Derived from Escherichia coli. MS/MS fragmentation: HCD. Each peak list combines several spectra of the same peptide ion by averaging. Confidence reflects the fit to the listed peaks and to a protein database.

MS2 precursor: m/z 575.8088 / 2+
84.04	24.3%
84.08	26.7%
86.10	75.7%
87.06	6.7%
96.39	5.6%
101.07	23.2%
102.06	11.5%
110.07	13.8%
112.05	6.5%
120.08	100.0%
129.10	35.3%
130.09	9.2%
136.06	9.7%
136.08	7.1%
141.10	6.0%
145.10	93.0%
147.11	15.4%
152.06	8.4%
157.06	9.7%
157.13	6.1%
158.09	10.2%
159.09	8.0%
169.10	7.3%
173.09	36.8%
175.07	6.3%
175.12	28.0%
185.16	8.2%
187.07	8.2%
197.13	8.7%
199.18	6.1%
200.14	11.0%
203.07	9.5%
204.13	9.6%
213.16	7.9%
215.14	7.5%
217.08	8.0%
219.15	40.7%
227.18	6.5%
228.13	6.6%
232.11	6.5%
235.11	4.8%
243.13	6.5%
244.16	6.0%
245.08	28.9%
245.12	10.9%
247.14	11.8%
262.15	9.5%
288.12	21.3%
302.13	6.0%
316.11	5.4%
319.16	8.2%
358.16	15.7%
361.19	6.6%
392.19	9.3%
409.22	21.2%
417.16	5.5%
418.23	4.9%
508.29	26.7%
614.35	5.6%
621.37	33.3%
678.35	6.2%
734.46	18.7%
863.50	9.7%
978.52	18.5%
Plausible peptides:
#1 TADELLVFSR	almost certain
Mods: none
Bond coverage: 8 of 9
Order not fixed by the main ion series: T1-A2
Peak annotations: 84.04 is immonium E-H2O | 86.10 is immonium L/I | 102.06 is immonium E | 120.08 is immonium F | 145.10 is a2 | 158.09 is y1-NH3 | 173.09 is b2 | 175.12 is y1 | 185.16 is int LV-CO | 187.07 is int AD | 199.18 is int LL-CO | 213.16 is int LV | 215.14 is int EL-CO | 217.08 is int DE-CO | 219.15 is int VF-CO | 227.18 is int LL | 235.11 is int FS | 243.13 is int EL | 245.08 is int DE | 245.12 is y2-NH3 | 247.14 is int VF | 262.15 is y2 | 288.12 is b3 | 316.11 is int ADE | 358.16 is int DEL | 392.19 is y3-NH3 | 409.22 is y3 | 417.16 is b4 | 508.29 is y4 | 621.37 is y5 | 734.46 is y6 | 863.50 is y7 | 978.52 is y8